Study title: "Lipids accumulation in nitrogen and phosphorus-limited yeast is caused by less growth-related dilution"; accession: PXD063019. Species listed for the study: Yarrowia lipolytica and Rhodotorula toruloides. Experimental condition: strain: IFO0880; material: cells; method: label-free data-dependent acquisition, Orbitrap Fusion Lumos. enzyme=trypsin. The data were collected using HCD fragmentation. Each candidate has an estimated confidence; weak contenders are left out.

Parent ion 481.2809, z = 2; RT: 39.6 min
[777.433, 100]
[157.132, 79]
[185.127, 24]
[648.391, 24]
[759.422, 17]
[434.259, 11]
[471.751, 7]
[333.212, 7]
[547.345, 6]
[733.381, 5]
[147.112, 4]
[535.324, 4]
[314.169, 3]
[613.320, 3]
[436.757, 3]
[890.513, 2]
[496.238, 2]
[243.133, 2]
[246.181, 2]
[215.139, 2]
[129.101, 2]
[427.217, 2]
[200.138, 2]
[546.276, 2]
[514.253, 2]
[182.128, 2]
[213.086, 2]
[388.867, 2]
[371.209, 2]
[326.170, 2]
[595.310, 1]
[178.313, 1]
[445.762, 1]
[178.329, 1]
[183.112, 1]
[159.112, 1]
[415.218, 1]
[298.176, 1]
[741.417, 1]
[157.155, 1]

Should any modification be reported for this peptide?
Nope.

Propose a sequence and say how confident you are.
AIETLTSVK, probability 0.99

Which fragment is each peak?
129.101 y1-H2O, 147.112 y1, 157.132 a2, 185.127 b2, 215.139 int(TL), 243.133 int(IE), 246.181 y2, 314.169 b3, 333.212 y3, 415.218 b4, 434.259 y4, 436.757 y8-H2O²⁺, 445.762 y8²⁺, 547.345 y5, 648.391 y6, 759.422 y7-H2O, 777.433 y7, 890.513 y8